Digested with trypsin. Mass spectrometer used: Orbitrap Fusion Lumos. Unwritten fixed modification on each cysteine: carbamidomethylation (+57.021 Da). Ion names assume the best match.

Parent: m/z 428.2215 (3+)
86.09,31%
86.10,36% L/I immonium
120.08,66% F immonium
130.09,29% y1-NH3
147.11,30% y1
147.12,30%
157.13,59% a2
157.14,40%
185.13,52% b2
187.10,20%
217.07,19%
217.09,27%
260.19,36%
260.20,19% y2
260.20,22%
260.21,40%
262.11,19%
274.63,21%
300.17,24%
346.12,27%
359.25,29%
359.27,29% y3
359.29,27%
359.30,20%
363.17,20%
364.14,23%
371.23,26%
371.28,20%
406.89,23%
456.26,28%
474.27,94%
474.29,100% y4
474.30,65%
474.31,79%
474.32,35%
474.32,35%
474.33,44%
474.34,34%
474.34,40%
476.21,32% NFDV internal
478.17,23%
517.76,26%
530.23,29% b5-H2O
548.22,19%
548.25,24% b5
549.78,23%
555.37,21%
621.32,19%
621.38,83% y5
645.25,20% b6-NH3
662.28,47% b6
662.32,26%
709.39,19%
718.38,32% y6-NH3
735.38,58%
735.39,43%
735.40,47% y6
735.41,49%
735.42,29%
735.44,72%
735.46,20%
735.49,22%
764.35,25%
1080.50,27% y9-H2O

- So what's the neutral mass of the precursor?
  1281.643 Da, where the mass equals 3 times (m/z − 1.00728).

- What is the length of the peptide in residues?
  The peptide is 11 residues long.

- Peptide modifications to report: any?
  Yes, record oxidation on M5.

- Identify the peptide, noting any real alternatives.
  ALDTM[+15.9949]NFDVIK (0.99)

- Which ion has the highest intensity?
  The signal at m/z 474.29 is annotated y4: the last 4 residues (DVIK), charge 1+.

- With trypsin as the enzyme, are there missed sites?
  None were missed.

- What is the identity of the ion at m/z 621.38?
  m/z 621.38 is assigned as y5, that is, the last 5 residues (FDVIK), charge 1+.

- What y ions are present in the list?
  y1, y2, y3, y4, y5 and y6.